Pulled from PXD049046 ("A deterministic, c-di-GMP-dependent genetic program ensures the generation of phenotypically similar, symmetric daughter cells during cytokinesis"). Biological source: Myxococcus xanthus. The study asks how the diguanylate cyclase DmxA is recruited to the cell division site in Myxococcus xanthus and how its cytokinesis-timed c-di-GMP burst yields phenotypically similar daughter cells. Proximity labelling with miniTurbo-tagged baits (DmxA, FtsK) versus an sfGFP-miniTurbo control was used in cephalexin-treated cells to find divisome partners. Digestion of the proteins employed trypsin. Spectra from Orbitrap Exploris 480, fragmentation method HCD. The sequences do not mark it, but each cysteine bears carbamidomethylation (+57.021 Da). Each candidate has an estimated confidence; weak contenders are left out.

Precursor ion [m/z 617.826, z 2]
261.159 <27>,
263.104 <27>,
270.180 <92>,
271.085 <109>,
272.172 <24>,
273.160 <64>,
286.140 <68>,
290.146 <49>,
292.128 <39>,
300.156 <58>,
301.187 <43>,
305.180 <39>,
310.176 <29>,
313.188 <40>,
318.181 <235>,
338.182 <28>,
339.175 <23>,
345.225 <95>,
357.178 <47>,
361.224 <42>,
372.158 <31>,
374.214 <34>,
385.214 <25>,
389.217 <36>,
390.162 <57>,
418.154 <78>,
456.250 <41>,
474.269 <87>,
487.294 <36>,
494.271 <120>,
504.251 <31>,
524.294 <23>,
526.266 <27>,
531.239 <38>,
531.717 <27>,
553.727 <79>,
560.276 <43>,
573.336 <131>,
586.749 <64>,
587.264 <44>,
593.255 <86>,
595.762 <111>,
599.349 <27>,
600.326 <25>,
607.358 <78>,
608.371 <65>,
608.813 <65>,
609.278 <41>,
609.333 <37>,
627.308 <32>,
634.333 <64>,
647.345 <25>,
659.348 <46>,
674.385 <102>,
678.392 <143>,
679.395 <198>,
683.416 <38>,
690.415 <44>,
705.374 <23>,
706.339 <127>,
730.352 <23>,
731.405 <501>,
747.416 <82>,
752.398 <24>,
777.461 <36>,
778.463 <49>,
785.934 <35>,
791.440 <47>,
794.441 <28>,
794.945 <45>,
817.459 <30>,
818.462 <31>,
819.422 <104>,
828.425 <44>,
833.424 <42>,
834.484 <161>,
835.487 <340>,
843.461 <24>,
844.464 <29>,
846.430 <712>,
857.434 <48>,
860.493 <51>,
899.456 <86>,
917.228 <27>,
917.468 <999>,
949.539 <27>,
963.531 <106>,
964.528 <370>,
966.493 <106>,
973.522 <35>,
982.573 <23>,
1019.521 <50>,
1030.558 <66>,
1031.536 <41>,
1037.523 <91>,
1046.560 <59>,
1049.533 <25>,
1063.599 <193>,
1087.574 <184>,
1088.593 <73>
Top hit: STGELLM[+15.9949]LAQR (good, 90%)
Modified residues: oxidation on M7 | Molecular formula: C51H91N15O18S | Intensity explained: 5% | Backbone bonds with an ion: 6 of 10
Interpreted peaks:
y3: 374.214
y4: 487.294
precursor-18(2+): 608.813
y5: 634.333
y6-64: 683.416
y6: 747.416
y7-17: 843.461
y7: 860.493
y9: 1046.560
Likely co-fragmented peptide: AVVEGVALGVYR (2+), giving b3 270.180, y2 338.182, y4 494.271, y6 678.392, y7 777.461, y8 834.484